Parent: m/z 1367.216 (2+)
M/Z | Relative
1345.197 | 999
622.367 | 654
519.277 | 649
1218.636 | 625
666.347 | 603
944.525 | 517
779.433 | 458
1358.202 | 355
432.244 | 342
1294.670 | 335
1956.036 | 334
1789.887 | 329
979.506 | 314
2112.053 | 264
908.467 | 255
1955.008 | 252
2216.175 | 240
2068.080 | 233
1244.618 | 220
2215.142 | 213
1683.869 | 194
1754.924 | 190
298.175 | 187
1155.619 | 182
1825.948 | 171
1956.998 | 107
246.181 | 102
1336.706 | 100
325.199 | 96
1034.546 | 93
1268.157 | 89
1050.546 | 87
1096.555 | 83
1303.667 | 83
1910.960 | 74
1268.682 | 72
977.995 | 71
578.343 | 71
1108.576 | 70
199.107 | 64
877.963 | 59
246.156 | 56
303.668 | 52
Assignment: TPVPARPPGAPGGPTTTQAAELFSGEVK, fairly confident
Elemental formula: C121H193N33O39 | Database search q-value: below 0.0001
Peak assignments:
y2 +VK 246.181
y4 +GE 432.244
y5 +S 519.277
y6 +F 666.347
y7 +L 779.433
y8 +E 908.467
y9 +A 979.506
y10 +A 1050.546
y18 1789.887
y22 2112.053
y25 2+ +PAR 1218.636
y26 2+ +V 1268.157
b2 +TP 199.107
b3 +V 298.175
b6 +PAR 622.367
b10 944.525
b13 +PGG 1155.619
b18 1683.869
b19 +A 1754.924
b19 2+ 877.963
b20 +A 1825.948
b21 +E 1955.008
b21 2+ 977.995
b22 +L 2068.080
b22 2+ 1034.546
b23 +F 2215.142
b26 2+ +SGE 1244.618
b15-NH3 1336.706
prec-H2O 2+ 1358.202
internal PAR 325.199

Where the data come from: This sample is of Myxococcus xanthus DK 1622 origin. Recorded for this sample: strain: DK1622 derivative. The digestion used trypsin. The spectra were recorded on Q Exactive.